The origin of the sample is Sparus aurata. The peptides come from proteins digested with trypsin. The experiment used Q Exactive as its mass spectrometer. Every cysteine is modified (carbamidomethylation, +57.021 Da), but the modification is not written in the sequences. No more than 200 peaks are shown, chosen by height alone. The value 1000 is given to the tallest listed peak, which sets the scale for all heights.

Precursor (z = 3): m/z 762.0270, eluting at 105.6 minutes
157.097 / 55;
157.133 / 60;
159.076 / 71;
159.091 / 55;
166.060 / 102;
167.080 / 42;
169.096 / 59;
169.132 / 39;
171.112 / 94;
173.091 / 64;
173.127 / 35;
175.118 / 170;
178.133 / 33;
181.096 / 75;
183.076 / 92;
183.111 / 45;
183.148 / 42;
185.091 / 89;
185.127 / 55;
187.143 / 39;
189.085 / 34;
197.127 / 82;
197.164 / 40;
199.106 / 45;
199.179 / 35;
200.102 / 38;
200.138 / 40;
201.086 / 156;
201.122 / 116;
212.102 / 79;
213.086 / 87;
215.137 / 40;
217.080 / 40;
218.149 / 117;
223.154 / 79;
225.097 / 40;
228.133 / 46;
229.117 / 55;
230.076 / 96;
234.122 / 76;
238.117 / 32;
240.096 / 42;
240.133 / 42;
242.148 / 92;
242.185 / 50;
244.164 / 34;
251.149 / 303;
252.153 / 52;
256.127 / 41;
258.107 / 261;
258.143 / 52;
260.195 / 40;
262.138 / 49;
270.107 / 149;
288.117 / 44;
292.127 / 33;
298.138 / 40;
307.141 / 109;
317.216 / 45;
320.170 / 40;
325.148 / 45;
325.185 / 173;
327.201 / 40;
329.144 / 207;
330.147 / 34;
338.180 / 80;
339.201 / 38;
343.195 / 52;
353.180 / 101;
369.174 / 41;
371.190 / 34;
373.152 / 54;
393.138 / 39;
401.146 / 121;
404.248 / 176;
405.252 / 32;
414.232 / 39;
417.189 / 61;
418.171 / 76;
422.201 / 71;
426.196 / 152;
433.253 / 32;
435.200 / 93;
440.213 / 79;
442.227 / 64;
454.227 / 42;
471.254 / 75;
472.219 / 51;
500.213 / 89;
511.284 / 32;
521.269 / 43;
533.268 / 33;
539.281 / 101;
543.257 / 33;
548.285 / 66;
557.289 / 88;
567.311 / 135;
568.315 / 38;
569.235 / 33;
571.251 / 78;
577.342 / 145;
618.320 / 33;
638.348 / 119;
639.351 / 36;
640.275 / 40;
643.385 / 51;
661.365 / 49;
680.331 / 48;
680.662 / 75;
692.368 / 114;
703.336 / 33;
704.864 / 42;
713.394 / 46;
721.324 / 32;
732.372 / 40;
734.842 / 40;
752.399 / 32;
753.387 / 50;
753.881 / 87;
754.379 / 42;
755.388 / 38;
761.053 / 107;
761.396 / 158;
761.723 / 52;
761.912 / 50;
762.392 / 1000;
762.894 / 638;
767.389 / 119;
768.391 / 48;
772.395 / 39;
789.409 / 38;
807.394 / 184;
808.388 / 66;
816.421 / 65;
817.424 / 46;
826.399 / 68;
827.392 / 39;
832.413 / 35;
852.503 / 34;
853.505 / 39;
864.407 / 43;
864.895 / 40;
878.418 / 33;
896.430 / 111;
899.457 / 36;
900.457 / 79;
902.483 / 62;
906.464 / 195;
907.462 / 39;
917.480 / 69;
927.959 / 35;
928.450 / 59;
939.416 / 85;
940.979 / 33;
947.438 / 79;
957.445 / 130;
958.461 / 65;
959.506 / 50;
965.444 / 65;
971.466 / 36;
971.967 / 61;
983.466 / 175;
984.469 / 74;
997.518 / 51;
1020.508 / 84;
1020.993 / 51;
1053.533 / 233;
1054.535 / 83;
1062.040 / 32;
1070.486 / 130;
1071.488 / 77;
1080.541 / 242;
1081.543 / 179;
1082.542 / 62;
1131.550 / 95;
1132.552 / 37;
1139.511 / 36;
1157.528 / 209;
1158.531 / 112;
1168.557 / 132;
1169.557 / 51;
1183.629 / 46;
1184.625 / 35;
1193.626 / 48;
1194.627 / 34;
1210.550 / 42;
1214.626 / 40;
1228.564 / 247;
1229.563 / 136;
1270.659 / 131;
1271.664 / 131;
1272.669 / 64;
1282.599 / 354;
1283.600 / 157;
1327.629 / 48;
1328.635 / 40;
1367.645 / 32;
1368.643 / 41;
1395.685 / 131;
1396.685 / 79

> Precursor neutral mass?
Neutral mass: 2283.059 Da; formula: (m/z − 1.00728) × 3.

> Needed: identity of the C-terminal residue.
The residue is lysine (K).

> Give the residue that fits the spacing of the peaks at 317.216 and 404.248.
The difference is 87.032, which corresponds to serine (S), residue mass 87.032.

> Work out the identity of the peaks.
258.107 is b_3+; 1228.564 is y_12+; 1157.528 is y_11+; 404.248 is y_4+; 983.466 is y_9+; 201.086 is b_2+; 270.107 is internal-PDG; 1229.563 is y_12+ iso1; 567.311 is y_5+; 1070.486 is y_10+; 401.146 is internal-PDGM; 767.389 is y_7+; 638.348 is y_6+; 218.149 is y_2+; 201.122 is y_2-NH3+; 1158.531 is y_11+ iso1; 896.430 is y_8+; 539.281 is b_6-H2O+; 353.180 is b_4-H2O+; 183.076 is b_2-H2O+; 242.148 is internal-AGI; 500.213 is internal-PDGMV; 557.289 is b_6+; 939.416 is b_10-H2O+; 440.213 is b_5-H2O+; 571.251 is internal-PDGMVA; 1071.488 is y_10+ iso1; 984.469 is y_9+ iso1; 965.444 is y_9-H2O+; 173.091 is a_2+; 343.195 is a_4+; 258.143 is internal-GIS; 1327.629 is y_13+; 768.391 is y_7+ iso1; 317.216 is y_3+; 240.096 is b_3-H2O+; 240.133 is internal-GIS-H2O; 1210.550 is y_12-H2O+; 369.174 is internal-VPDG; 200.138 is y_2-H2O+; 1328.635 is y_13+ iso1; 568.315 is y_5+ iso1; 1139.511 is y_11-H2O+; 639.351 is y_6+ iso1; 371.190 is b_4+; 878.418 is y_8-H2O+; 721.324 is y_14-NH3++; 405.252 is y_4+ iso1

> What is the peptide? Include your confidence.
#1 EAGISVPDGMVASSSEEAYSVAK	high, 99%